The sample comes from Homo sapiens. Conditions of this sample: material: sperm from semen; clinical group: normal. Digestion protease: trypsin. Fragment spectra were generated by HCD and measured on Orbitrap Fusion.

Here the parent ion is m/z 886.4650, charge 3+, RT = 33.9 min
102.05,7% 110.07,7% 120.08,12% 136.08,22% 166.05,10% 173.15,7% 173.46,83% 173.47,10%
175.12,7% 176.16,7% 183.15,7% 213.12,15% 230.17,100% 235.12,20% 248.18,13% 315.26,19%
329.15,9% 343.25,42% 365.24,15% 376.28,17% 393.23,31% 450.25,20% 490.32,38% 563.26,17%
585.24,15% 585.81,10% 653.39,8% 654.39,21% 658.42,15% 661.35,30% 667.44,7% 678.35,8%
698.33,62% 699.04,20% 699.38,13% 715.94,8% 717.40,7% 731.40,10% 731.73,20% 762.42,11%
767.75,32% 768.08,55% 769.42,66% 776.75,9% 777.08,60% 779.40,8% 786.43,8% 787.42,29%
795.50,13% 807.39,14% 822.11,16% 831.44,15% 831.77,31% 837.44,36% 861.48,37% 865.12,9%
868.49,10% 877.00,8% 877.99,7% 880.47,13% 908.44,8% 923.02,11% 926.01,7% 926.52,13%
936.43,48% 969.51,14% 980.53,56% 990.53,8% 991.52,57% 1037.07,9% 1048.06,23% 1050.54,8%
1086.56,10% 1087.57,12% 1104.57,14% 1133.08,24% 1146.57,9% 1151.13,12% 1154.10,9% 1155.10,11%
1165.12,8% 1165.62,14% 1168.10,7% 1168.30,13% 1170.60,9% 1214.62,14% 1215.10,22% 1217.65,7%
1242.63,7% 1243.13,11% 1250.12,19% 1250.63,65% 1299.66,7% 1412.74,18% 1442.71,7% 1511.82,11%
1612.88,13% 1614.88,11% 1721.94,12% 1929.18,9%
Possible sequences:
* [TMT6plex]-YGPMEEPLVIEK[TMT6plex]DLPHYF with a sodium ion in place of a proton (+21.982 Da) (unlocalised), probability 90%
Protein match: Phospholipid hydroperoxide glutathione peroxidase GPX4 (GPX4, P36969) | Residues: 180-197 | Observed mass: 2656.373 Da
Annotated peaks: 102.05: imm. E | 110.07: imm. H | 120.08: imm. F | 136.08: imm. Y | 230.17: intact tag | 329.15: y2 | 365.24: a1 | 393.23: b1 | 450.25: b2 | 563.26: y4 | 585.81: y7^2 | 678.35: b4 | 779.40: a5 | 807.39: b5 | 861.48: y12^2 | 880.47: p-H2O^3 | 908.44: a6 | 923.02: b12^2 | 926.01: y13^2 | 936.43: b6 | 990.53: y14^2 | 991.52: b13^2 | 1048.06: b14^2 | 1087.57: b15-H2O^2 | 1104.57: y16^2 | 1133.08: y17^2 | 1146.57: b8 | 1165.12: b16^2 | 1165.62: b16^2+i | 1170.60: y7 | 1299.66: y8 | 1412.74: y9 | 1511.82: y10 | 1721.94: y12